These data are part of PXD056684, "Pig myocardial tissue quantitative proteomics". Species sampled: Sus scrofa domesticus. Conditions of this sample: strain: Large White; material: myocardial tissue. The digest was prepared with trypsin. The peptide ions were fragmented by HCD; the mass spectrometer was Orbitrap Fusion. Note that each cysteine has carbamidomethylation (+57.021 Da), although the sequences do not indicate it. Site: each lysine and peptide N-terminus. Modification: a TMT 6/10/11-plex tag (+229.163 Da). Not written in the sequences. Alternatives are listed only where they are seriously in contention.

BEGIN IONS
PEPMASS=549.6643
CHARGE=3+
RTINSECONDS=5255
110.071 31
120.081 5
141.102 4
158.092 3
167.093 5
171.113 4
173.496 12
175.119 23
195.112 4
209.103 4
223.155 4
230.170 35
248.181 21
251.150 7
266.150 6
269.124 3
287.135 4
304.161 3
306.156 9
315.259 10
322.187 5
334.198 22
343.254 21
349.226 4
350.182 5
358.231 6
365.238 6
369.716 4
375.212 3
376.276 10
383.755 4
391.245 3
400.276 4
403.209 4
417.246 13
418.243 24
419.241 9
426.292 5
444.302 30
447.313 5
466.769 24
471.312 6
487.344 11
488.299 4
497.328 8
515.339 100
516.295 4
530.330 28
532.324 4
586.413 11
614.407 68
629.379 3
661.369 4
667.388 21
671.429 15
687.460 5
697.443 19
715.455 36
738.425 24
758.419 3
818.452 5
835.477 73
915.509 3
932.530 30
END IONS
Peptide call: ITAVTPPAHLIER, very high
Modifications: only the fixed ones | Intensity explained: 86% | Bonds covered: 12 of 12 | Measured neutral mass: 1645.971 Da
Fragment matches: {"110.071": "imm. H", "158.092": "y1-NH3+", "171.113": "int(AV)", "175.119": "y1+", "195.112": "int(PP)", "209.103": "int(AH)", "223.155": "int(HL-CO)", "230.170": "whole tag", "251.150": "int(HL)", "266.150": "int(PPA)", "287.135": "y2-NH3+", "304.161": "y2+", "306.156": "int(PAH)", "315.259": "a1+", "322.187": "int(AHL)", "334.198": "y5++", "343.254": "b1+", "369.716": "y6++", "403.209": "int(PPAH)", "417.246": "y3+", "418.243": "y7++", "419.241": "int(PAHL)", "426.292": "b2-H2O+", "444.302": "b2+", "466.769": "y8++", "487.344": "a3+", "497.328": "b3-H2O+", "515.339": "b3+", "516.295": "int(PPAHL)", "530.330": "y4+", "532.324": "int(PAHLI)", "586.413": "a4+", "614.407": "b4+", "629.379": "int(PPAHLI)", "661.369": "int(PAHLIE)", "667.388": "y5+", "687.460": "a5+", "697.443": "b5-H2O+", "715.455": "b5+", "738.425": "y6+", "818.452": "y7-NH3+", "835.477": "y7+", "915.509": "y8-NH3+", "932.530": "y8+"}